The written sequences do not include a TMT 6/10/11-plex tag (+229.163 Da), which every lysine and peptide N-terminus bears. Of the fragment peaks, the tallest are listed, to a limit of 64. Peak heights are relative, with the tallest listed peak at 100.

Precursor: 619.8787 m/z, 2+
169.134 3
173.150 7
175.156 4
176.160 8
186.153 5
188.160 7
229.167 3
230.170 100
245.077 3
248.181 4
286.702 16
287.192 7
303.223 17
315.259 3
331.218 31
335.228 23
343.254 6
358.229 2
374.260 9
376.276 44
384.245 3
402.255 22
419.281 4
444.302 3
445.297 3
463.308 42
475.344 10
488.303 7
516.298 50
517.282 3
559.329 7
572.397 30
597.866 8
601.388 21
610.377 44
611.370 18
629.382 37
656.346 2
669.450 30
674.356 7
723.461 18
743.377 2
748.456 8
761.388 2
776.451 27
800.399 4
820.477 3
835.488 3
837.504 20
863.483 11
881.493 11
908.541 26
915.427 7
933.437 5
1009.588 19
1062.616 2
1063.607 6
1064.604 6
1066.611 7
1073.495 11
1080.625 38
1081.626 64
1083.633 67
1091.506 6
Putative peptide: TANLFSK (very strong)
Chemical formula: C51[13C]8H97N11[15N]2O15; Bond coverage: 6 of 6; Measured neutral mass: 1237.743 Da; Stretches of unproven order: none
Fragment matches: intact tag 230.170 | a1 303.223 | b1 331.218 | a2 374.260 | y1 376.276 | b2-H2O 384.245 | b2 402.255 | y2-H2O 445.297 | y2 463.308 | a3 488.303 | b3 516.298 | a4 601.388 | y3 610.377 | parent-NH3²⁺ 611.370 | b4 629.382 | y4 723.461 | a5 748.456 | b5 776.451 | y5-NH3 820.477 | a6 835.488 | y5 837.504 | b6 863.483 | y6 908.541
Apparently also in the isolation window: LTDDSGDTGVPPVK (3+), giving b2 444.302 | y2 475.344 | b3 559.329 | y3 572.397 | y4 669.450 | b4 674.356 | b5 761.388 | b7 933.437 | b9 1091.506

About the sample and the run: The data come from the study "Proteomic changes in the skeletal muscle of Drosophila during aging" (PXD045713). Origin (species): Drosophila melanogaster. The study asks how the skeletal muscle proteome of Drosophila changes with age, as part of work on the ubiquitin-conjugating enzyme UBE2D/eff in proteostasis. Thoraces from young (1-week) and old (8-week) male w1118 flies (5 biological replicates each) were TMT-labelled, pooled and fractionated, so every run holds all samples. Sample conditions: run type: fraction series; strain: w1118; material: thorax (skeletal muscle), male; mixed conditions: age 1 week and 8 weeks; fraction: 9. Protease used: trypsin. Measured on Orbitrap Fusion (HCD).